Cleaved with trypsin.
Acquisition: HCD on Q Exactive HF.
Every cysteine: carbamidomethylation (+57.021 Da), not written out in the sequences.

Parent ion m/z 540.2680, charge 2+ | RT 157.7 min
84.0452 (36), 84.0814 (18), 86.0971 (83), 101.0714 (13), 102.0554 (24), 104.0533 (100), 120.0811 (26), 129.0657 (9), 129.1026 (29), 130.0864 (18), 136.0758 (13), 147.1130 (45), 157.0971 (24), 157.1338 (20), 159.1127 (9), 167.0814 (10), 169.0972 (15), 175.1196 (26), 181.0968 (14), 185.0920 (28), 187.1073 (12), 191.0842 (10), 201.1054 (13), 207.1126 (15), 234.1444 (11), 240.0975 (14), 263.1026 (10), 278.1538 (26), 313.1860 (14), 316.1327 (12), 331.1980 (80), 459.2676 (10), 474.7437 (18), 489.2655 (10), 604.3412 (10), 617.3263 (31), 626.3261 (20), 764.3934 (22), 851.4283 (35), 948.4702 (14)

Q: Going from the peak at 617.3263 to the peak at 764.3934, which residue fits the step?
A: Between the peaks lies a gap of 147.0671, matching phenylalanine (F), for which the residue mass is 147.0684.

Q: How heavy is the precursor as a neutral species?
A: 1078.521 Da, i.e. (m/z − 1.00728) × 2.

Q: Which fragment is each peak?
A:
mz,ion
84.0814,immonium K-NH3
101.0714,internal GA-CO
104.0533,immonium M
120.0811,immonium F
129.0657,internal GA
129.1026,y1-H2O
130.0864,y1-NH3
147.1130,y1
157.0971,internal PS-CO
167.0814,internal PS-H2O
169.0972,internal AP
185.0920,internal PS
201.1054,a2
234.1444,y2
313.1860,y3-H2O
316.1327,b3
331.1980,y3
474.7437,y10²⁺
489.2655,y5
617.3263,y7
764.3934,y8
851.4283,y9

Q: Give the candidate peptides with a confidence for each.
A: MPSFGASAPSK
P(correct): 0.99

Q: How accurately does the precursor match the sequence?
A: Error in ppm: +9.0 (calculated m/z 540.2631).